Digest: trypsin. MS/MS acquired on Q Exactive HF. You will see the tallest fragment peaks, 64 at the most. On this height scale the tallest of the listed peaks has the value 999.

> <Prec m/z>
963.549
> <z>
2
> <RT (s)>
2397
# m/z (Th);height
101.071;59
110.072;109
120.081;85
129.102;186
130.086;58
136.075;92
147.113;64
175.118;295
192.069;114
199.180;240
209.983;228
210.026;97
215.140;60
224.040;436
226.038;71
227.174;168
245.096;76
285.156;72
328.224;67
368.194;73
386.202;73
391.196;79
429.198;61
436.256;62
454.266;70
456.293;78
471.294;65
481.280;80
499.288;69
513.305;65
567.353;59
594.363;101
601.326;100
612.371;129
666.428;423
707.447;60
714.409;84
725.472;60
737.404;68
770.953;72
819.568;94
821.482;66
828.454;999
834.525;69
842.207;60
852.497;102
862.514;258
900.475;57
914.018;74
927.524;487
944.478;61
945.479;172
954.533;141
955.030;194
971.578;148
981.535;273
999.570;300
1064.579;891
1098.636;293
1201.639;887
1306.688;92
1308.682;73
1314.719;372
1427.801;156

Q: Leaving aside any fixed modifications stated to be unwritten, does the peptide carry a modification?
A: Nope.

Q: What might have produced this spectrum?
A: VGQTLLLHHVPNILSER
Chance of being right: 0.99

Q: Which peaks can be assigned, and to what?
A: 828.454 [y7], 1064.579 [y9], 1201.639 [y10], 927.524 [y8], 1314.719 [y11], 999.570 [b9], 175.118 [y1], 1098.636 [b10], 862.514 [b8], 199.180 [internal LL-CO], 955.030 [precursor-NH3++], 129.102 [a2], 227.174 [internal LL], 1427.801 [y12], 971.578 [a9], 954.533 [precursor-H2O++], 612.371 [b6], 110.072 [imm H], 594.363 [b6-H2O], 601.326 [y10++], 714.409 [y12++], 481.280 [b5-H2O], 391.196 [y3], 914.018 [y16++], 368.194 [b4-H2O], 386.202 [b4], 770.953 [y13++], 285.156 [b3], 499.288 [b5], 328.224 [internal TLL], 821.482 [y14++], 471.294 [a5], 215.140 [internal TL], 707.447 [b7-H2O], 101.071 [imm Q]

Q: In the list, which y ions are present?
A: y1, y3, y7, y8, y9, y10, y11, y12, y13, y14 and y16.

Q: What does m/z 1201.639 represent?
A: The identity of the m/z 1201.639 peak is y10: the last 10 residues (HHVPNILSER), charge 1+.

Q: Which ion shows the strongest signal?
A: mz=828.454; ion=y7; description=the last 7 residues (PNILSER), charge 1+

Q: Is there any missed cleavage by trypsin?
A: The peptide contains none.